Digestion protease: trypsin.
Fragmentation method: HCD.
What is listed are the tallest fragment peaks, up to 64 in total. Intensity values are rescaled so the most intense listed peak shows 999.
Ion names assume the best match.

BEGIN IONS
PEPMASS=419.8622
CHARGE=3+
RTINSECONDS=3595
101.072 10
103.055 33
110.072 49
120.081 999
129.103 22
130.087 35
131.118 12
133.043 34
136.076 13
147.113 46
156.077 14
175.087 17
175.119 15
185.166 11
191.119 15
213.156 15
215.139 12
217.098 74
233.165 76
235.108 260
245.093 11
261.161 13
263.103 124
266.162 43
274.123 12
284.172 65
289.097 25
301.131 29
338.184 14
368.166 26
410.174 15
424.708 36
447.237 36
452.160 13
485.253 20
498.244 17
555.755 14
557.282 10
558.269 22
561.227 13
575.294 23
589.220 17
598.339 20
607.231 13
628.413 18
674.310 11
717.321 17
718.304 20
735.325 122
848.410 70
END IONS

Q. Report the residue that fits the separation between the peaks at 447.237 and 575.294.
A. The observed gap, 128.057, agrees with the residue mass of glutamine (Q), 128.059.

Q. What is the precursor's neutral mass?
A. 1256.565 Da, where the mass equals 3 times (m/z − 1.00728).

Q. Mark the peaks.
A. 147.113 y1 | 284.172 y2 | 447.237 y3 | 575.294 y4 | 735.325 y5 | 368.166 y5^2 | 848.410 y6 | 424.708 y6^2 | 498.244 y7^2 | 555.755 y8^2 | 263.103 b2 | 410.174 b3 | 129.103 y1-18 | 130.087 y1-17 | 266.162 y2-18 | 557.282 y4-18 | 558.269 y4-17 | 718.304 y5-17 | 245.093 b2-18 | 235.108 a2 | 233.165 int FL-28 | 261.161 int FL | 274.123 int LC(cam) | 289.097 int C(cam)Q | 301.131 int YH | 452.160 int C(cam)QY | 589.220 int C(cam)QYH | 101.072 immonium Q | 110.072 immonium H | 120.081 immonium F | 133.043 immonium C(cam) | 136.076 immonium Y

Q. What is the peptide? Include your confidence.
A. FDFLC(cam)QYHK, probability 0.99

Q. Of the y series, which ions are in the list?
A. y1, y2, y3, y4, y5, y6, y7 and y8.

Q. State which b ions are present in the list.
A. b2 and b3.

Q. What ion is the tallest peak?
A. Ion: immonium F. m/z: 120.081. Corresponds to the immonium ion of phenylalanine.